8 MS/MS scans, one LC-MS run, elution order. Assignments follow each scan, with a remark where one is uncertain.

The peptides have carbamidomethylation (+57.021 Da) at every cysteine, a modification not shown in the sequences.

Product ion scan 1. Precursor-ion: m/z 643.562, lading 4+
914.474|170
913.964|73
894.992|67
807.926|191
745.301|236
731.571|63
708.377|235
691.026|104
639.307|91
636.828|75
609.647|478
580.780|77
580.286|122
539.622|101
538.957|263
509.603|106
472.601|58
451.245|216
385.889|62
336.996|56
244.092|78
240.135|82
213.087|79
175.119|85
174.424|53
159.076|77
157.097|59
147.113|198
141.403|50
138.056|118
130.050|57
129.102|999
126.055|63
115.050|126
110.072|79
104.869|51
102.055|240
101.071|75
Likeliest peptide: GGEEEKDPDAQKKEEERQEALR
Chance of being right: 90%
Formula: C104H171N33O43
Matched intensity: 48%
Protein: Complexin-2 (CPLX2, Q6PUV4)
Position in protein: 21-42
Protein's organism: Homo sapiens
Residues whose order the peaks leave open: E4-D7, P8-D9, A10-Q11, E16-L21
Explained peaks: y15^3 (609.647) | y13^3 (538.957) | imm E (102.055) | b7 (745.301) | y11^2 (708.377) | y7^2 (451.245) | y13^2 (807.926) | b2 (115.050) | y9^2 (580.286) | precursor-NH3^4 (639.307) | y1 (175.119) | int DP (213.087) | b3 (244.092) | imm Q (101.071) | y15^2 (913.964)

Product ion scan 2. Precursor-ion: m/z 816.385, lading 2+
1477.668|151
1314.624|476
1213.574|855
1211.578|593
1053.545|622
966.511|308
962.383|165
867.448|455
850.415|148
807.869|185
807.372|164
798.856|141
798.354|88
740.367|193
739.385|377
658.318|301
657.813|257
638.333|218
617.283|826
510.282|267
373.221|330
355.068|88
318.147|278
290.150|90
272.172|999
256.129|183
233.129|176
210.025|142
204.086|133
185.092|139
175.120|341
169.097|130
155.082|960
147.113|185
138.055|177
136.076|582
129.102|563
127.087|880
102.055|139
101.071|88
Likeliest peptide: GPYTCSVQTQHTPR
Chance of being right: 99%
Formula: C68H106N22O23S
Matched intensity: 69%
Protein: Neuronal growth regulator 1 (NEGR1, Q7Z3B1)
Position in protein: 114-127
Protein's organism: Homo sapiens
Residues whose order the peaks leave open: G1-P2
Explained peaks: y2 (272.172) | b2 (155.082) | a2 (127.087) | y10 (1213.574) | y9 (1053.545) | imm Y (136.076) | y11 (1314.624) | y7 (867.448) | y6 (739.385) | y1 (175.120) | y3 (373.221) | y8 (966.511) | y11^2 13C (658.318) | b3 (318.147) | y4 (510.282) | y11^2 (657.813) | y5 (638.333) | precursor-NH3^2 (807.869) | precursor-H2O^2 (807.372) | y7-NH3 (850.415) | a3 (290.150) | imm Q (101.071)

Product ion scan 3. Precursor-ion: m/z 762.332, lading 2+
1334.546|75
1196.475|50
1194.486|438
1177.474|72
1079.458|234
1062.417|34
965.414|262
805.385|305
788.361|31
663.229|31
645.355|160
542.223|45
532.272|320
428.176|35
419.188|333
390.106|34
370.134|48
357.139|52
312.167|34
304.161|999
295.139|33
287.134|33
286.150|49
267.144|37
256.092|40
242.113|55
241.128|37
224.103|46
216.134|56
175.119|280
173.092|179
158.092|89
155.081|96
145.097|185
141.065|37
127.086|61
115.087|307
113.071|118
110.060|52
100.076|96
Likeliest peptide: ATR[Deamidated]DNCCILDER
Chance of being right: 99%
Formula: C58H98N20O24S2
Matched intensity: 77%
Protein: Fibrinogen gamma chain (FGG, P02679)
Position in protein: 29-40
Protein's organism: Homo sapiens
Residues whose order the peaks leave open: A1-T2
Explained peaks: y2 (304.161) | y9 (1194.486) | y3 (419.188) | y4 (532.272) | y6 (805.385) | y1 (175.119) | y7 (965.414) | y8 (1079.458) | a2 (145.097) | b2 (173.092) | y5 (645.355) | b2-H2O (155.081) | y1-NH3 (158.092) | y10-NH3 (1334.546) | y2-H2O (286.150) | b5-NH3 (542.223) | b4-NH3 (428.176) | int DNC (390.106) | b3-H2O (312.167) | y2-NH3 (287.134) | y6-NH3 (788.361)

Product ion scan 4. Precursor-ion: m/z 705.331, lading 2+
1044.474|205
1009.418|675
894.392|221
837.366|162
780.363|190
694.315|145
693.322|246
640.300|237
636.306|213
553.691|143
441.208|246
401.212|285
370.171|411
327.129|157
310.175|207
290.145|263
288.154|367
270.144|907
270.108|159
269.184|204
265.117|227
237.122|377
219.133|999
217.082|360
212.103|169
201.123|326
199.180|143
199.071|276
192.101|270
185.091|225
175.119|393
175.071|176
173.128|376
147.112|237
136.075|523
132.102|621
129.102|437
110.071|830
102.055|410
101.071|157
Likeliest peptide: SSLLN[Deamidated]GGSGPGGDYK
Chance of being right: 99%
Formula: C59H92N16O24
Matched intensity: 34%
Protein: Neurofilament medium polypeptide (NEFM, P07197)
Position in protein: 81-95
Protein's organism: Homo sapiens
Residues whose order the peaks leave open: G7-S8, G9-D13
Explained peaks: b3-H2O (270.144) | y11 (1009.418) | imm Y (136.075) | y1-H2O (129.102) | b3 (288.154) | y7 (693.322) | y1 (147.112) | y10 (894.392) | y2 (310.175) | b2 (175.071) | int GPG (212.103) | y9 (837.366) | int PGGD (327.129)

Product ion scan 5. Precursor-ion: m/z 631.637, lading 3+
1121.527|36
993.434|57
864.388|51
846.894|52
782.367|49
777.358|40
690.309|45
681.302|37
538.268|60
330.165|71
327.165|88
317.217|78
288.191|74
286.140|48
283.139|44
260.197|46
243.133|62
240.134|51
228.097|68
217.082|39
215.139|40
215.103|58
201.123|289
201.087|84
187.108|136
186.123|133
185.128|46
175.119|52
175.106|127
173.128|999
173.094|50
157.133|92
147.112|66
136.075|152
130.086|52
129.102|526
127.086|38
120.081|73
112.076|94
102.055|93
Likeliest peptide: SLEAIEEKESSEEN[Deamidated]GKL
Chance of being right: 99%
Formula: C78H129N19O35
Matched intensity: 57%
Protein: Inactive phospholipase C-like protein 1 (PLCL1, Q15111)
Position in protein: 1079-1095
Protein's organism: Homo sapiens
Residues whose order the peaks leave open: S1-L2, A4-I5, S11-N14, K16-L17
Explained peaks: a2 (173.128) | b2 (201.123) | int GK (186.123) | imm E (102.055) | int AI-CO (157.133) | int EA (201.087) | y3 (317.217) | b3 (330.165) | int LE (243.133) | y9 (993.434) | y15^2 (846.894) | y8 (864.388) | y14^2 (782.367) | y2 (260.197) | int AI (185.128) | y12^2 (690.309) | y7 (777.358) | int LE-CO (215.139) | int ES (217.082) | y12-H2O^2 (681.302) | y10 (1121.527)

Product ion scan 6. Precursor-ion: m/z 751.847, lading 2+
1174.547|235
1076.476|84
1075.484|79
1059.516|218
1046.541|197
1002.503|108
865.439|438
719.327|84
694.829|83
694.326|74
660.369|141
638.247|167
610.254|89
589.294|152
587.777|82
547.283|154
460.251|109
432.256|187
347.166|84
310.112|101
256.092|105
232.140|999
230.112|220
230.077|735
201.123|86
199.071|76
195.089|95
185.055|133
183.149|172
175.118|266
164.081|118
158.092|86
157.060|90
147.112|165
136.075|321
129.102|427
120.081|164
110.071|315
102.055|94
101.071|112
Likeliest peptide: NN[Deamidated]VDGHLYELDGR
Chance of being right: 50%
Runners-up: N[Deamidated]NVDGHLYELDGR, probability 50%
The doubt is over which residue is modified.
Protein: Ubiquitin carboxyl-terminal hydrolase isozyme L1 (UCHL1, P09936)
Position in protein: 166-178
Protein's organism: Homo sapiens
Explained peaks for the leading candidate: y2 (232.140) | b2 (230.077) | y7 (865.439) | imm Y (136.075) | imm H (110.071) | y1 (175.118) | y10 (1174.547) | y9 (1059.516) | b6 (638.247) | y5 (589.294) | y4 (460.251) | y8 (1002.503) | int DGH (310.112) | int GH (195.089) | imm E (102.055) | a6 (610.254) | y1-NH3 (158.092) | y3 (347.166) | y12^2 (694.829) | y10^2 (587.777)

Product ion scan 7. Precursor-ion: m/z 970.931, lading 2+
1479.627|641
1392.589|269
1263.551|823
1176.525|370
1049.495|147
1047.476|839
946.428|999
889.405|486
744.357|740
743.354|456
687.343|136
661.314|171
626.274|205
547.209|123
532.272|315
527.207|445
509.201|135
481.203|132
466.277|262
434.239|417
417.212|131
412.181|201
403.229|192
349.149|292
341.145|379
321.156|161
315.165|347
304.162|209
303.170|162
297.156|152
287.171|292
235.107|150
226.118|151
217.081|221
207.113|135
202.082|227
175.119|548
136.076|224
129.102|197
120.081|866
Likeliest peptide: FSGGLSESETGPMEEVER
Chance of being right: 99%
Formula: C80H125N21O33S
Matched intensity: 62%
Protein: Pre-B-cell leukemia transcription factor-interacting protein 1 (PBXIP1, Q96AQ6)
Position in protein: 213-230
Protein's organism: Homo sapiens
Residues whose order the peaks leave open: F1-S2, P12-M13
Explained peaks: y8 (946.428) | imm F (120.081) | y9 (1047.476) | y11 (1263.551) | y13 (1479.627) | y1 (175.119) | y7 (889.405) | y10 (1176.525) | int SGGL (315.165) | y4 (532.272) | b4 (349.149) | y12 (1392.589) | int SGG (202.082) | int SE (217.081) | y2 (304.162) | y3 (403.229) | y5 (661.314) | a4 (321.156) | b2 (235.107) | a2 (207.113)

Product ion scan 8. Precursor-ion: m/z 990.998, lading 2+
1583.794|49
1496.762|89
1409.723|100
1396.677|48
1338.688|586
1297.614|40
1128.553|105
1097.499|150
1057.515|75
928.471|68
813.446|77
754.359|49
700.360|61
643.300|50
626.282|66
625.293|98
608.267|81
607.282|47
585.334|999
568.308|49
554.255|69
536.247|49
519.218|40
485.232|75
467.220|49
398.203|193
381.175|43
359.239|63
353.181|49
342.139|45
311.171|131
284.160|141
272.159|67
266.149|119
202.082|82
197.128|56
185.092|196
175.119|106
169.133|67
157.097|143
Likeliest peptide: SPVNSSAPLAEDIDPELAR
Chance of being right: 99%
Formula: C84H137N23O32
Matched intensity: 86%
Protein: Hepatocyte growth factor-regulated tyrosine kinase substrate (HGS, O14964)
Position in protein: 310-328
Protein's organism: Homo sapiens
Residues whose order the peaks leave open: S1-P2, P8-L9, P15-E16, L17-A18
Explained peaks: y5 (585.334) | y12 (1338.688) | b2 (185.092) | b4 (398.203) | a2 (157.097) | b3 (284.160) | int PVN (311.171) | b3-H2O (266.149) | y1 (175.119) | y10 (1128.553) | y13 (1409.723) | b7-H2O (625.293) | y14 (1496.762) | int NS (202.082) | y7 (813.446) | b5 (485.232) | y9 (1057.515) | b6-H2O (554.255) | y8 (928.471) | int PV-CO (169.133) | b7-NH3 (626.282) | y3 (359.239) | y6 (700.360) | int PV (197.128) | b7 (643.300) | y15 (1583.794) | y5-NH3 (568.308) | b5-H2O (467.220) | b4-NH3 (381.175)

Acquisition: Sample organism: Homo sapiens. The sample: run type: fraction series; material: post-mortem brain tissue; clinical group: dementia; fraction: ERLIC fraction 12. The method of fragmentation was HCD.